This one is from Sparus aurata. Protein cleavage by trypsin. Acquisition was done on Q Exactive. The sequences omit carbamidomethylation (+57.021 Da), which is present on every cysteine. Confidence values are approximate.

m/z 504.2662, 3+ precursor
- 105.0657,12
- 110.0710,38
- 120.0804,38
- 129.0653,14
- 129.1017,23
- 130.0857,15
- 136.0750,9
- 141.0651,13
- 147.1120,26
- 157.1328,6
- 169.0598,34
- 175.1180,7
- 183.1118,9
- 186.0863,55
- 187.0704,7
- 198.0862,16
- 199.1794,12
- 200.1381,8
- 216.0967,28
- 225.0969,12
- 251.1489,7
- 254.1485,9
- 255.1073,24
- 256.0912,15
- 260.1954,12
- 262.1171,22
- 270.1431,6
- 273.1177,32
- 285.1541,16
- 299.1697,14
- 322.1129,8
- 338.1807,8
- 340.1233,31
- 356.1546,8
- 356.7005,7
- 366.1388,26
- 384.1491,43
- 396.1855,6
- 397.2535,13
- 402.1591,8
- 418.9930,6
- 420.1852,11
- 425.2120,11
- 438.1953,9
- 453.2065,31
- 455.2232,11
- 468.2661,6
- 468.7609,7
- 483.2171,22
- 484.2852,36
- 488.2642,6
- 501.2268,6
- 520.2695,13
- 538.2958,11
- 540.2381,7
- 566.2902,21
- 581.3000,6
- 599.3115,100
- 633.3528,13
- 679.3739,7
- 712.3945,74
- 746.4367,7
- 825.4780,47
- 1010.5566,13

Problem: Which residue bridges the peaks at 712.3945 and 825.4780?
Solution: Gap of 113.0835 observed, consistent with residue mass 113.0841 for leucine or isoleucine (L/I).

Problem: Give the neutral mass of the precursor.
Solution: Computed: 1509.777 Da. Method: (m/z − 1.00728) × 3.

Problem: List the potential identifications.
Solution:
* EGSQVGQLIDSHIK (high)

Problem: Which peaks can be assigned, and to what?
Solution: 110.0710 (imm H), 129.1017 (y1-H2O+), 130.0857 (y1-NH3+), 147.1120 (y1+), 169.0598 (b2-H2O+), 186.0863 (internal-GQ), 187.0704 (b2+), 198.0862 (internal-SQ-H2O), 216.0967 (internal-SQ), 225.0969 (internal-SH), 251.1489 (internal-HI), 255.1073 (internal-GSQ-H2O), 256.0912 (b3-H2O+), 260.1954 (y2+), 273.1177 (internal-GSQ), 285.1541 (internal-QVG), 299.1697 (internal-GQL), 322.1129 (internal-DSH-H2O), 338.1807 (internal-SHI), 340.1233 (internal-DSH), 356.7005 (y6++), 384.1491 (b4-H2O+), 397.2535 (y3+), 402.1591 (b4+), 453.2065 (internal-IDSH), 468.2661 (y8-H2O++), 468.7609 (y8-NH3++), 483.2171 (b5-H2O+), 484.2852 (y4+), 501.2268 (b5+), 540.2381 (b6-H2O+), 581.3000 (y5-H2O+), 599.3115 (y5+), 712.3945 (y6+), 825.4780 (y7+), 1010.5566 (y9+)

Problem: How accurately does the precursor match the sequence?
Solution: Calculation gives m/z 504.2669, hence an error of -1.3 ppm.

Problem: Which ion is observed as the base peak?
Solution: Peak m/z 599.3115 -> y5+: the last 5 residues (DSHIK), charge 1+.